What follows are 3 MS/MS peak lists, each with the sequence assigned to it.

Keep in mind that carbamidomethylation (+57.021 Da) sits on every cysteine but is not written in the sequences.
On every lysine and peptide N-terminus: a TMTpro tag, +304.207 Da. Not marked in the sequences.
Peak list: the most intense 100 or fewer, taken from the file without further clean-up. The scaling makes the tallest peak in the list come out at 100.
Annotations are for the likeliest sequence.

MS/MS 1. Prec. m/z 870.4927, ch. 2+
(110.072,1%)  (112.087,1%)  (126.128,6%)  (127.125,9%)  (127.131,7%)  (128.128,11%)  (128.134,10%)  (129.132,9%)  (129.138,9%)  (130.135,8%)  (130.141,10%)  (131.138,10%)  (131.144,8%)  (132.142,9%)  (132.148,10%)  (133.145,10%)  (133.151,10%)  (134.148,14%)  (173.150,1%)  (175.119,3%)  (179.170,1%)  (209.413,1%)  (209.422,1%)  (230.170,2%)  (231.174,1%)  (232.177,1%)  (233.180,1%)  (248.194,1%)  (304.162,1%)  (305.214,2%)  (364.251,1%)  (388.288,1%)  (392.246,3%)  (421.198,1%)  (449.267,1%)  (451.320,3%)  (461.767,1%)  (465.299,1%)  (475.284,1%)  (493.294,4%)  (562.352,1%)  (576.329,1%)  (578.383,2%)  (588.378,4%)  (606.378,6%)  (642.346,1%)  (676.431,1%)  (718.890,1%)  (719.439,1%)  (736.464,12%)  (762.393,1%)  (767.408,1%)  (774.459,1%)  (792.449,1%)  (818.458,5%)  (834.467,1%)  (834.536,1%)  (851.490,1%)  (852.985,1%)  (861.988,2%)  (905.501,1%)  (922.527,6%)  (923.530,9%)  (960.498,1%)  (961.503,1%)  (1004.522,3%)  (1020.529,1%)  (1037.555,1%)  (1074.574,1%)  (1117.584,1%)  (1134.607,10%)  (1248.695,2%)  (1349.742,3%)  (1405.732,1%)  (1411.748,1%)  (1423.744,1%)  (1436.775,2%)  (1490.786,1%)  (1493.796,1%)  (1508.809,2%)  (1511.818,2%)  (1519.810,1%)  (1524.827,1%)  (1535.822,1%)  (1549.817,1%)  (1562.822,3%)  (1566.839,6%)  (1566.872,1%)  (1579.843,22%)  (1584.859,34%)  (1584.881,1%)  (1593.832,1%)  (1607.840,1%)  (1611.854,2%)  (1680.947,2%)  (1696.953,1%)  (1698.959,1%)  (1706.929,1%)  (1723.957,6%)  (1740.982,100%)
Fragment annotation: {"175.119": "y(1) +R", "304.162": "y(2) +E", "736.464": "y(3) +K", "851.490": "y(4) +D", "922.527": "y(5) +A", "461.767": "y(5)^2", "1037.555": "y(6) +D", "1134.607": "y(7) +P", "392.246": "b(1) +S", "493.294": "b(2) +T", "606.378": "b(3) +L", "818.458": "b(5) +PD", "1004.522": "b(7) +AD", "719.439": "y(3)-NH3", "834.467": "y(4)-NH3", "905.501": "y(5)-NH3", "1020.529": "y(6)-NH3", "1117.584": "y(7)-NH3", "475.284": "b(2)-H2O", "364.251": "a(1)", "465.299": "a(2)", "578.383": "a(3)", "960.498": "PDADKE internal", "112.087": "imm(R-NH3)", "305.214": "whole tag", "126.128": "reporter", "127.125": "reporter", "127.131": "reporter", "128.128": "reporter", "128.134": "reporter", "129.132": "reporter", "129.138": "reporter", "130.135": "reporter", "130.141": "reporter", "131.138": "reporter", "131.144": "reporter", "132.142": "reporter", "132.148": "reporter", "133.145": "reporter", "133.151": "reporter", "134.148": "reporter", "961.503": "PDADKE internal M+1"}
Interpretation: STLPDADKER, 99%
Modifications: only the fixed ones; Molecular formula: C62[13C]14H128N16[15N]4O25; Backbone bonds with an ion: 9 of 9; From protein: Alpha-actinin-4 (ACTN4, A0A9F5IVS1); Measured neutral mass: 1738.971 Da

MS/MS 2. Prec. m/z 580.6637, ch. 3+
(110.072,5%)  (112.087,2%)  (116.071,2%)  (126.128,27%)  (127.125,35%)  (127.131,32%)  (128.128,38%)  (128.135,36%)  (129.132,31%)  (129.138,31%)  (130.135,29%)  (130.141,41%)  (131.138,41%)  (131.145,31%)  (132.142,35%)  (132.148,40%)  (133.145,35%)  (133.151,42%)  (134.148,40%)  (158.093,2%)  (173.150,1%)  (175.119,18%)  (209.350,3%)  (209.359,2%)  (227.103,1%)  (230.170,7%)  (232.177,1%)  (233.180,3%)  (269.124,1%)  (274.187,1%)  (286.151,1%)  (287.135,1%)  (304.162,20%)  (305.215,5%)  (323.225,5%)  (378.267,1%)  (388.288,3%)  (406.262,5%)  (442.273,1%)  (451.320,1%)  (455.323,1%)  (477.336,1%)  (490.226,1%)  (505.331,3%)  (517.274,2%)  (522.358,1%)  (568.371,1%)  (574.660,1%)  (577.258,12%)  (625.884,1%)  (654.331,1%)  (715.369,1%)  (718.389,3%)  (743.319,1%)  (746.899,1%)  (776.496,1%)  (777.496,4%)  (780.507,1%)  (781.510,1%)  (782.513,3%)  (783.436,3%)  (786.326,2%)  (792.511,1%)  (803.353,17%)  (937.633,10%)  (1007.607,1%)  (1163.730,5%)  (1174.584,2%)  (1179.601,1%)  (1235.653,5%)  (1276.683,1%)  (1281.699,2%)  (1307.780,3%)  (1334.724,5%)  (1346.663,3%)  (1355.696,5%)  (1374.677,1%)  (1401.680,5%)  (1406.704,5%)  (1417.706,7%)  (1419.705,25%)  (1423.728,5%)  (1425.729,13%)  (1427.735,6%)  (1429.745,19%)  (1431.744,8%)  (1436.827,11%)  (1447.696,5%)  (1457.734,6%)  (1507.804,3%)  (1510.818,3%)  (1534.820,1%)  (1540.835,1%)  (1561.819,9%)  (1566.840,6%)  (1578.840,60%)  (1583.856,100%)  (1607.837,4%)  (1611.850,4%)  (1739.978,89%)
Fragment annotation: {"175.119": "y(1) +R", "304.162": "y(2) +E", "490.226": "y(4) +GE", "577.258": "y(5) +S", "803.353": "y(7) +PE", "1235.653": "y(8) +K", "1334.724": "y(9) +V", "406.262": "b(1) +T", "505.331": "b(2) +V", "937.633": "b(3) +K", "1163.730": "b(5) +PE", "625.884": "b(6)^2 +S", "1307.780": "b(7) +G", "1436.827": "b(8) +E", "783.436": "b(9)^2 +E", "158.093": "y(1)-NH3", "286.151": "y(2)-H2O", "287.135": "y(2)-NH3", "786.326": "y(7)-NH3", "378.267": "a(1)", "477.336": "a(2)", "574.660": "precursor-H2O^3", "1739.978": "precursor", "112.087": "imm(R-NH3)", "305.215": "whole tag", "126.128": "reporter", "127.125": "reporter", "127.131": "reporter", "128.128": "reporter", "128.135": "reporter", "129.132": "reporter", "129.138": "reporter", "130.135": "reporter", "130.141": "reporter", "131.138": "reporter", "131.145": "reporter", "132.142": "reporter", "132.148": "reporter", "133.145": "reporter", "133.151": "reporter", "134.148": "reporter"}
Interpretation: TVKPESGEER, 99%
Modifications: only the fixed ones; Molecular formula: C62[13C]14H128N16[15N]4O25; Backbone bonds with an ion: 8 of 9; From protein: Autophagy-related protein 2 homolog B isoform X2 (ATG2B, A0A9F2R7M4); Measured neutral mass: 1738.969 Da

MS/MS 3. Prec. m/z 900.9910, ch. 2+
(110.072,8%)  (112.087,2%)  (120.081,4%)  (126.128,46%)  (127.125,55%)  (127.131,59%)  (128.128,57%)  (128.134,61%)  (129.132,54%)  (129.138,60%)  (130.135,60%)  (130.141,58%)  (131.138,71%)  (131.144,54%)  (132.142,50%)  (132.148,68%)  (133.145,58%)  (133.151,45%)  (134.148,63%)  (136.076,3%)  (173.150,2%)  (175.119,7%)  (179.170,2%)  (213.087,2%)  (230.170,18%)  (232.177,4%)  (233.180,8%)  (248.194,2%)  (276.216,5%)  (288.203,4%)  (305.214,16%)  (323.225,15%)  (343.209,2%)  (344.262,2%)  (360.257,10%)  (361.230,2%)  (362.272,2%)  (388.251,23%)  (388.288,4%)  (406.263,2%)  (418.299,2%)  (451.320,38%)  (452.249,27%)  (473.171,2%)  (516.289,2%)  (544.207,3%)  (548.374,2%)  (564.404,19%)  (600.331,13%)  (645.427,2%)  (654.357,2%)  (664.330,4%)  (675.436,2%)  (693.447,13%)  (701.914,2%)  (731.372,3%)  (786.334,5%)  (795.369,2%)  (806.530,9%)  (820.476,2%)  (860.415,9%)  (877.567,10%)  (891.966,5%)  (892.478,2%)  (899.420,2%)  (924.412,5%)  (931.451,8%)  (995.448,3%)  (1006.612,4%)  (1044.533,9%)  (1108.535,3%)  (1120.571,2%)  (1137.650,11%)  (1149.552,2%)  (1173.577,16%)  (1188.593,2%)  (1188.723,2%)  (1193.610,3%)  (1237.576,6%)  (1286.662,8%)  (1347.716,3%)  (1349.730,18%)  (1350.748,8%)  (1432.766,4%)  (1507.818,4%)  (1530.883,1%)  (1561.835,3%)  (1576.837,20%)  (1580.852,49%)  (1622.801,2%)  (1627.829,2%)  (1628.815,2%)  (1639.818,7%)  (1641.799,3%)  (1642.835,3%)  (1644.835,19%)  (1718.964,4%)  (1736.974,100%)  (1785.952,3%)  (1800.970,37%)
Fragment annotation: {"451.320": "y(1) +K", "564.404": "y(2) +I", "693.447": "y(3) +E", "806.530": "y(4) +L", "877.567": "y(5) +A", "1006.612": "y(6) +E", "1137.650": "y(7) +M", "1349.730": "y(9) +PD", "452.249": "b(1) +M(+15.99)", "664.330": "b(3) +PD", "795.369": "b(4) +M", "924.412": "b(5) +E", "995.448": "b(6) +A", "1108.535": "b(7) +L", "1237.576": "b(8) +E", "675.436": "y(3)-H2O", "600.331": "b(3)-CH4SO", "731.372": "b(4)-CH4SO", "860.415": "b(5)-CH4SO", "931.451": "b(6)-CH4SO", "1044.533": "b(7)-CH4SO", "1173.577": "b(8)-CH4SO", "1286.662": "b(9)-CH4SO", "1800.970": "precursor", "473.171": "PDME internal", "544.207": "PDMEA internal", "305.214": "whole tag", "126.128": "reporter", "127.125": "reporter", "127.131": "reporter", "128.128": "reporter", "128.134": "reporter", "129.132": "reporter", "129.138": "reporter", "130.135": "reporter", "130.141": "reporter", "131.138": "reporter", "131.144": "reporter", "132.142": "reporter", "132.148": "reporter", "133.145": "reporter", "133.151": "reporter", "134.148": "reporter"}
Interpretation: M(+15.99)PDMEALEIK, 99%
Modifications: oxidation on M1; Molecular formula: C66[13C]14H135N13[15N]4O24S2; Backbone bonds with an ion: 8 of 9; From protein: Pyruvate dehydrogenase phosphatase regulatory subunit, mitochondrial (PDPR, A0A9F2R8W8); Measured neutral mass: 1799.967 Da

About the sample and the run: Species sampled: Python bivittatus. Proteolysis: trypsin. Acquired on Q Exactive HF-X. The peak lists were processed by MaxQuant, which moves fragments of known charge to their 1+ m/z.